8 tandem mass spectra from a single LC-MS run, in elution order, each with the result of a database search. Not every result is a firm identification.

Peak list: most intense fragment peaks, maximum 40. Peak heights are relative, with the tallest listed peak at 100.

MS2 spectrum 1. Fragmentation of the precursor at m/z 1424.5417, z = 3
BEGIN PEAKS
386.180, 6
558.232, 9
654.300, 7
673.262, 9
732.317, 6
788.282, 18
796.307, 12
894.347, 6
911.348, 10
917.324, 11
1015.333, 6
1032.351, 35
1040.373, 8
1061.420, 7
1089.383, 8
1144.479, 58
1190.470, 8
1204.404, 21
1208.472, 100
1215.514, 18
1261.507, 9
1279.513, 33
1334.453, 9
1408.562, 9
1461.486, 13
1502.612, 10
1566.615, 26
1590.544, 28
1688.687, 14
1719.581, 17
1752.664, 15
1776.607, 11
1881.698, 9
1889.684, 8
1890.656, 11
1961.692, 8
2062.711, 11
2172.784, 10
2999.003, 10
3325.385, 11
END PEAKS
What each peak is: 796.307 = y6, 911.348 = y7, 1040.373 = y8, 1208.472 = y10, 1279.513 = y11, 1408.562 = y12, 1566.615 = y14, 1752.664 = y16, 1881.698 = y17, 386.180 = b3, 558.232 = b5, 673.262 = b6, 788.282 = b7, 917.324 = b8, 1032.351 = b9, 1089.383 = b10, 1204.404 = b11, 1461.486 = b13, 1590.544 = b14, 1719.581 = b15, 1776.607 = b16, 1890.656 = b17, 1961.692 = b18, 2062.711 = b19, 732.317 = y6-CH4SO, 1144.479 = y10-CH4SO, 1190.470 = y10-H2O, 1215.514 = y11-CH4SO, 1261.507 = y11-H2O, 1688.687 = y16-CH4SO, 1015.333 = b9-NH3, 2172.784 = b20-H2O
Possible sequences:
- NRDGDDDEDGDEQEEGNATQAQEGEGTEAPAEDRM[Oxidation]ETDE with an M+1 precursor (secure, 98%)
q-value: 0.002 | Source protein: Proteasome subunit alpha type (PRE5, A0A1D8PRH6) | Measured neutral mass: 4270.603 Da (M+1 peak)

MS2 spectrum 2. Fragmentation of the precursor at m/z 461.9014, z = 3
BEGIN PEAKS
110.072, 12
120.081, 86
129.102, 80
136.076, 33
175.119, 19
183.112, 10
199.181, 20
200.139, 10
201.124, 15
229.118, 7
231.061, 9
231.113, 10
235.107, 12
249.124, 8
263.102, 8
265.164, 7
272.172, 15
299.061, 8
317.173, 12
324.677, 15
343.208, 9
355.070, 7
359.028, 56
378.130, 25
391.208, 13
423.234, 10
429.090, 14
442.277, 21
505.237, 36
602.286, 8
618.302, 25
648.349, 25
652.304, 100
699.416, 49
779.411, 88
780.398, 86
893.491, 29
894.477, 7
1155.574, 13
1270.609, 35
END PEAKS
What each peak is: 175.119 = y1, 505.237 = y4, 652.304 = y5, 780.398 = y6, 893.491 = y7, 1155.574 = y9, 1270.609 = y10, 229.118 = b2, 201.124 = a2, 231.061 = internal DD, 235.107 = internal DF-CO, 263.102 = internal DF, 378.130 = internal DDF, 120.081 = imm F
Possible sequences:
- IDDFIKFD[Carbamidomethyl]TGR (favoured, 70%)
- another sequence or form (outside chance, 30%)
Measured neutral mass: 1382.682 Da

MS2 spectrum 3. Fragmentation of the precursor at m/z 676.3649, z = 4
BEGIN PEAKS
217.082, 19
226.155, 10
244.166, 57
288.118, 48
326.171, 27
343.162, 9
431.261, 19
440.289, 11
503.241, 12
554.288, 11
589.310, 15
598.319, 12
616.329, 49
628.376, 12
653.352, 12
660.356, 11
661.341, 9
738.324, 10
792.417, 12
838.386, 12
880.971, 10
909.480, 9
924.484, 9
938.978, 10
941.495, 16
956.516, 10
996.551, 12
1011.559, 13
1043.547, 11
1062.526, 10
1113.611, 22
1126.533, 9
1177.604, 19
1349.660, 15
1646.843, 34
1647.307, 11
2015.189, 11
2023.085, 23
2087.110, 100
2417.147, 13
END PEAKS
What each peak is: 244.166 = y2, 440.289 = y4, 1177.604 = y10, 589.310 = y10 2+, 653.352 = y11 2+, 880.971 = y15 2+, 1043.547 = y18 2+, 503.241 = b5, 616.329 = b6, 941.495 = b9, 226.155 = y2-H2O, 1113.611 = y10-CH4SO, 1011.559 = y18-CH4SO 2+, 598.319 = b6-H2O, 288.118 = internal SEA, 326.171 = internal PLD, 343.162 = internal LDN, 738.324 = internal PM[Oxidation]DHLQ
Possible sequences:
- SKSEALPLDLDNIKPM[Oxidation]DHLQPVPK with an M+1 precursor (probable, 90%)
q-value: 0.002 | Source protein: Respiratory growth induced protein 1 (RGI1, Q59KG2) | Measured neutral mass: 2701.430 Da (M+1 peak)

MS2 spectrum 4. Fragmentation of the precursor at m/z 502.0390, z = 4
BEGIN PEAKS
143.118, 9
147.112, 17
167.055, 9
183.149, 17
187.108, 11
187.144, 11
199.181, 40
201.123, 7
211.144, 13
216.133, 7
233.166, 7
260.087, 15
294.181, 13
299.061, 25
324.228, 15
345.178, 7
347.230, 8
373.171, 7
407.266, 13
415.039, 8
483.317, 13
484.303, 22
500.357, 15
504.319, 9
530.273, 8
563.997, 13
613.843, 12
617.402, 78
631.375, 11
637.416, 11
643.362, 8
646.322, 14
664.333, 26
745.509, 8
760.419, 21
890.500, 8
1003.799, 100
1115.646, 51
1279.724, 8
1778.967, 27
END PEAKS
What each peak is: 147.112 = y1, 294.181 = y2, 407.266 = y3, 617.402 = y5, 1115.646 = y10, 1778.967 = y16, 890.500 = b8, 199.181 = a2, 260.087 = internal SN[Deamidated]G, 324.228 = internal PIL, 373.171 = internal ISN[Deamidated]G
Possible sequences:
- LISN[Deamidated]GIKYPADSKPILFK (probable, 90%)
Precursor mass error: -1.3 ppm | Source protein: Cytochrome c peroxidase, mitochondrial (CCP1, Q5AEN1) | Measured neutral mass: 2004.127 Da

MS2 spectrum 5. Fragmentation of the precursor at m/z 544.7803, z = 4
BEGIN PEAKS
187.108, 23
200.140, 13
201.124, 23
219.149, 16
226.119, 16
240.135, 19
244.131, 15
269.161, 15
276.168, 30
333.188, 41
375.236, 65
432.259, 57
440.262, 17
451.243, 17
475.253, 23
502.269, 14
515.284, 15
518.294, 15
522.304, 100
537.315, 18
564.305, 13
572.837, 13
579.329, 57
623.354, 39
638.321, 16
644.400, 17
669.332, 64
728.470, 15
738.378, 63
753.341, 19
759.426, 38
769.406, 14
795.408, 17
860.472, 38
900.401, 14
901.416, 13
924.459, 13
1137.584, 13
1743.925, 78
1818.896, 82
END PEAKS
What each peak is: 475.253 = y4, 638.321 = y5, 753.341 = y6, 900.401 = y7, 1818.896 = y15, 244.131 = b3, 769.406 = b14 2+, 669.332 = y11-H2O 2+, 226.119 = b3-H2O, 502.269 = b5-H2O, 451.243 = b9-H2O 2+, 515.284 = b10-H2O 2+
Possible sequences:
- SGVIYGKDVKDLFDYAQEK with an M+1 precursor (probable, 90%)
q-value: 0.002 | Source protein: Fructose-bisphosphate aldolase (FBA1, Q9URB4) | Measured neutral mass: 2175.092 Da (M+1 peak)

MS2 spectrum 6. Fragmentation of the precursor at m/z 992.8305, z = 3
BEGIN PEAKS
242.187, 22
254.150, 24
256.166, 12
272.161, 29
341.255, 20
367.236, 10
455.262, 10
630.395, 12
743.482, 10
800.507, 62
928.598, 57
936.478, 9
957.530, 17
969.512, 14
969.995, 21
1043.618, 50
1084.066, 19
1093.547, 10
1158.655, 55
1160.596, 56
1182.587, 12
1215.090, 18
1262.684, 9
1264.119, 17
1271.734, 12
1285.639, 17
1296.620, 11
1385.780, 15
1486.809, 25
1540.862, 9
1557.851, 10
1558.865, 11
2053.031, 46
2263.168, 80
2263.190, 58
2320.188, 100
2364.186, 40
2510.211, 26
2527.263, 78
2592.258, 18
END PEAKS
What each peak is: 630.395 = y5, 743.482 = y6, 800.507 = y7, 928.598 = y8, 1043.618 = y9, 1158.655 = y10, 1271.734 = y11, 1385.780 = y12, 1486.809 = y13, 1557.851 = y14, 969.995 = y17 2+, 1084.066 = y19 2+, 1215.090 = y21 2+, 2592.258 = y22, 1296.620 = y22 2+, 272.161 = b3, 1540.862 = y14-NH3, 254.150 = b3-H2O, 367.236 = b4-H2O, 1558.865 = y14 M+1
Possible sequences:
- VATLYDM[Oxidation]IDHQ[Deamidated]DATNLDDKGLQLTIR (favoured, 70%)
- VATLYDM[Oxidation]IDHQDATNLDDKGLQLTIR with an M+1 precursor (outside chance, 15%)
Source protein: Thioredoxin peroxidase (PRX1, Q5A5A0) | Measured neutral mass: 2975.470 Da

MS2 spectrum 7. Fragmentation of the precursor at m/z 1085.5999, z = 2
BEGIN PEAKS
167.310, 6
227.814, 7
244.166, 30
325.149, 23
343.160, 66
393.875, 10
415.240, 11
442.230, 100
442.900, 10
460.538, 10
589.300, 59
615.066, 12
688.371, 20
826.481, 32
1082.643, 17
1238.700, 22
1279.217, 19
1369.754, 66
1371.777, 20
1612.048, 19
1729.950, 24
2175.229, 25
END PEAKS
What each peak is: 244.166 = y2, 826.481 = y7, 1082.643 = y10, 1369.754 = y13, 343.160 = b3, 442.230 = b4, 589.300 = b5, 688.371 = b6, 325.149 = b3-H2O
Possible sequences:
- [Formyl]-LSNVFVIGTEAGKPWVSLPK (uncertain, 40%)
- another sequence or form (uncertain, 60%)
Measured neutral mass: 2169.185 Da

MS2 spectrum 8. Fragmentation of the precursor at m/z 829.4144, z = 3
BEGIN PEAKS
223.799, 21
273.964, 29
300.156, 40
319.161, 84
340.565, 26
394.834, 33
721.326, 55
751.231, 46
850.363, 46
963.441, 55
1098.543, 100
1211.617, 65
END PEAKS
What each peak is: 319.161 = y3, 721.326 = y6, 850.363 = y7, 963.441 = y8, 300.156 = b3, 1098.543 = b10, 1211.617 = b11
Possible sequences:
- LADLIEENAELLAQIETWDN[Deamidated]GK (favoured, 80%)
- another sequence or form (outside chance, 20%)
Measured neutral mass: 2485.221 Da

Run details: Sampled organism(s): Candida albicans. The sample: strain: T0; genotype: wild type; material: cells; medium: YPD; time: exponential phase (OD 1.0-1.5). The proteins were cleaved with trypsin. Data were collected on Q Exactive.